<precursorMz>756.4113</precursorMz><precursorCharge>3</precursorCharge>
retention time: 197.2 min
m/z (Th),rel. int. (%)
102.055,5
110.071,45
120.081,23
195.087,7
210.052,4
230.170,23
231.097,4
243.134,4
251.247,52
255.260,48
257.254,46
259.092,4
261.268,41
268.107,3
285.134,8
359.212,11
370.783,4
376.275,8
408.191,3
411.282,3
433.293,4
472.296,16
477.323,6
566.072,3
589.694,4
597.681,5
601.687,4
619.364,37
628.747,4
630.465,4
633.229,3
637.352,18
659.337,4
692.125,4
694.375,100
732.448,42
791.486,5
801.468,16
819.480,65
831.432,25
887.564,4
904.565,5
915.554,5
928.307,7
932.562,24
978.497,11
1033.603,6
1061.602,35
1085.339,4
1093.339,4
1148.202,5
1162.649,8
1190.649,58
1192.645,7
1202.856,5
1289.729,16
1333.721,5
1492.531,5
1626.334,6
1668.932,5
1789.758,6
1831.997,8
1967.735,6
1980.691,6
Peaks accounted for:
* 102.055 = Imm-E
* 110.071 = Imm-H
* 120.081 = Imm-F
* 195.087 = int. HG
* 230.170 = whole tag
* 231.097 = int. EE-CO
* 243.134 = int. LE
* 259.092 = int. EE
* 285.134 = int. FH
* 359.212 = b1
* 376.275 = y1
* 472.296 = b2
* 477.323 = y2
* 619.364 = b3
* 637.352 = y3
* 694.375 = y4
* 732.448 = b4
* 791.486 = a5
* 801.468 = b5-H2O
* 819.480 = b5
* 831.432 = y5
* 904.565 = a6
* 932.562 = b6
* 978.497 = y6
* 1061.602 = b7
* 1162.649 = a8
* 1190.649 = b8
Proposed peptides:
1. (tmt)-ELFLSLEEVFHGC(cam)TK(tmt) (99%)
Explained intensity: 63%
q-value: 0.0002
From protein: DnaJ homolog subfamily B member 13 (MGAL_10B056970, A0A8B6DBX9)
Position in protein: 144-158
Species: Mytilus galloprovincialis
Stretches of unproven order: none

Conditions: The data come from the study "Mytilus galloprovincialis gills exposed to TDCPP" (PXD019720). The specimen is from Mytilus galloprovincialis. Conditions of this sample: run type: fraction series; material: gills; mixed conditions: control, solvent control (acetone) and TDCPP 10 µg/L at 7 and 28 days; extract: high pH reversed-phase peptide fraction; fraction: fraction 7. The digest was prepared with trypsin. Instrument of acquisition: LTQ Orbitrap Elite.